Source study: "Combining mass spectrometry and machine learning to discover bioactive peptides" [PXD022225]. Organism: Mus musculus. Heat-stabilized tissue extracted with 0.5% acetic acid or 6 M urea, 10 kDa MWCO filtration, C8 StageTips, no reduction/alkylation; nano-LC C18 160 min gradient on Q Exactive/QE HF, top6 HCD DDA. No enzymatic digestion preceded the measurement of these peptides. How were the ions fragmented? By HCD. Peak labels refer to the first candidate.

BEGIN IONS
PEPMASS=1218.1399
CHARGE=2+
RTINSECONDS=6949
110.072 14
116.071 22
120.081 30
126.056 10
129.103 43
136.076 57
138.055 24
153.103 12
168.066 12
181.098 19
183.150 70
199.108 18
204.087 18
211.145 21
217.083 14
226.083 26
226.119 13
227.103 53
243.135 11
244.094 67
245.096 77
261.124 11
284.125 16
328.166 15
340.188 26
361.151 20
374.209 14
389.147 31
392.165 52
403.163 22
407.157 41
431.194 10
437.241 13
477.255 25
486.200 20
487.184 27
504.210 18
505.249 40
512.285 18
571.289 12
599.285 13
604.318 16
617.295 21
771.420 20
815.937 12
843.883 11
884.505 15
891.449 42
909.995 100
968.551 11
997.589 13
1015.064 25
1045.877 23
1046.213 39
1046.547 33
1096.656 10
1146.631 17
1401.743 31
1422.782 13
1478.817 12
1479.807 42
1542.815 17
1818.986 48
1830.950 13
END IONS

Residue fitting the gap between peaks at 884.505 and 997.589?
A residue mass of 113.084, that of leucine or isoleucine (L/I), matches the observed gap of 113.084.

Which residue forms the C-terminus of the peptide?
L/I, that is, leucine or isoleucine.

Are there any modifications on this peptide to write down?
No, there is none to report.

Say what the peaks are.
512.285 -> y5, 771.420 -> y7 +KM, 884.505 -> y8 +L, 997.589 -> y9 +L, 1096.656 -> y10 +V, 1422.782 -> y13 +PND, 1479.807 -> y14 +G, 1818.986 -> y17 +PEL, 909.995 -> y17++, 1015.064 -> y19++ +PI, 244.094 -> b2 +EN, 407.157 -> b3 +Y, 504.210 -> b4 +P, 617.295 -> b5 +I, 226.083 -> b2-H2O, 389.147 -> b3-H2O, 486.200 -> b4-H2O, 487.184 -> b4-NH3, 599.285 -> b5-H2O, 340.188 -> int. IPE, 374.209 -> int. YPI, 437.241 -> int. PIPE, 110.072 -> immonium H, 136.076 -> immonium Y

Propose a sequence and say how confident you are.
ENYPIPELGPNDVLLKMHSVGI
Confidence in the match: 0.99
Close rivals: none in contention

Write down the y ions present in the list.
y5, y7, y8, y9, y10, y13, y14, y17 and y19.

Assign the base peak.
For m/z 909.995, the assignment is y17++: the last 17 residues (PELGPNDVLLKMHSVGI), charge 2+.

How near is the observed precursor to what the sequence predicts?
The mass error is +3.5 ppm, as the calculated m/z is 1218.1356.